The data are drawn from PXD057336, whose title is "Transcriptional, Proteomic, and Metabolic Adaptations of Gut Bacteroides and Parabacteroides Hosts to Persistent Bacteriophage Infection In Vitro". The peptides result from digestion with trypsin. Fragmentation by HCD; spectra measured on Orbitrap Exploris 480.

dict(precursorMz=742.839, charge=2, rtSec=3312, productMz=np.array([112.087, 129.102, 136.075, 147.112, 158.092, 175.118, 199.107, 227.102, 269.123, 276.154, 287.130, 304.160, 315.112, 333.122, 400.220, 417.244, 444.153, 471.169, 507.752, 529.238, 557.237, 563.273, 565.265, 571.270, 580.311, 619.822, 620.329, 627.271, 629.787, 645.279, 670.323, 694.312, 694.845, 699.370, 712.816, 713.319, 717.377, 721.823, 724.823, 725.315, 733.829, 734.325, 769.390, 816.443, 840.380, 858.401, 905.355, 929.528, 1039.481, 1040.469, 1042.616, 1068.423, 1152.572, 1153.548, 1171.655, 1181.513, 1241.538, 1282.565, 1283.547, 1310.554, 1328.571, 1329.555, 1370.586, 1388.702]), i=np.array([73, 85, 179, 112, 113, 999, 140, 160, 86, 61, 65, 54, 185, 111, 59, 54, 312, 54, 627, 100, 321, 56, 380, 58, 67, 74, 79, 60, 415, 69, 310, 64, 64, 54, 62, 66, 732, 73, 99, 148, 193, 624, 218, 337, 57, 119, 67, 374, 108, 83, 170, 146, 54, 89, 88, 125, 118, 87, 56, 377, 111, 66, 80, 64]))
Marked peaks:
  175.118 y1 +R
  304.160 y2 +E
  417.244 y3 +L
  580.311 y4 +Y
  858.401 y6 +DY
  507.752 y7++ +R
  565.265 y8++ +D
  629.787 y9++ +E
  694.312 y10++ +E
  227.102 b2 +PE
  471.169 b4 +ED
  627.271 b5 +R
  905.355 b7 +DY
  1068.423 b8 +Y
  1181.513 b9 +L
  1310.554 b10 +E
  158.092 y1-NH3
  287.130 y2-NH3
  400.220 y3-NH3
  563.273 y4-NH3
  840.380 y6-H2O
  1241.538 y9-NH3
  1370.586 y10-NH3
  199.107 a2
  733.829 p-H2O++
  734.325 p-NH3++
  112.087 immonium R-NH3
  136.075 immonium Y
Rank 1: PEEDRDYYLER (very high, 99%)
Mods: none; Bonds covered: 9 of 10; Observed mass: 1483.663 Da; Residues the ladder does not order: D6-Y7